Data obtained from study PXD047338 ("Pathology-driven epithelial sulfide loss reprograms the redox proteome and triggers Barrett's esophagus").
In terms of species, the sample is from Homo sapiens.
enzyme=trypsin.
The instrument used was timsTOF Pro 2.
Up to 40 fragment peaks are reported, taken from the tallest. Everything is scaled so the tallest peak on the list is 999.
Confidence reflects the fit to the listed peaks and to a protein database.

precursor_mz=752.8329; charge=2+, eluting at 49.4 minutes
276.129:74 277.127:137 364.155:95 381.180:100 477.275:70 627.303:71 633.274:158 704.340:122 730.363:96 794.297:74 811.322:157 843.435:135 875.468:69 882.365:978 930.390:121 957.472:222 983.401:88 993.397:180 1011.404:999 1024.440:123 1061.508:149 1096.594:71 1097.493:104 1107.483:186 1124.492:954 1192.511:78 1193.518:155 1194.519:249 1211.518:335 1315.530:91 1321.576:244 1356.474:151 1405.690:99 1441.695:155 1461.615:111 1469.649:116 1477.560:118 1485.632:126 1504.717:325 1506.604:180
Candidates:
- KYEEM(ox)NAEISQF [85%]
- anything else [15%]
Elemental formula: C65H97N15O24S | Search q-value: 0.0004 | Source protein: Guanylate-binding protein 6 (GBP6, Q6ZN66) | Residues: 567-578 | Peptide ends: one end was not made by the enzyme
Peak annotations:
276.129 74 unknown
277.127 137 unknown
364.155 95 y3-17
381.180 100 y3
477.275 70 unknown
627.303 71 unknown
633.274 158 unknown
704.340 122 unknown
730.363 96 unknown
794.297 74 b6-17
811.322 157 b6
843.435 135 unknown
875.468 69 unknown
882.365 978 b7
930.390 121 unknown
957.472 222 unknown
983.401 88 unknown
993.397 180 b8-18
1011.404 999 b8
1024.440 123 unknown
1061.508 149 unknown
1096.594 71 unknown
1097.493 104 unknown
1107.483 186 unknown
1124.492 954 b9
1192.511 78 unknown
1193.518 155 b10-18
1194.519 249 unknown
1211.518 335 b10
1315.530 91 unknown
1321.576 244 b11-18
1356.474 151 unknown
1405.690 99 unknown
1441.695 155 unknown
1461.615 111 unknown
1469.649 116 unknown
1477.560 118 unknown
1485.632 126 unknown
1504.717 325 unknown
1506.604 180 unknown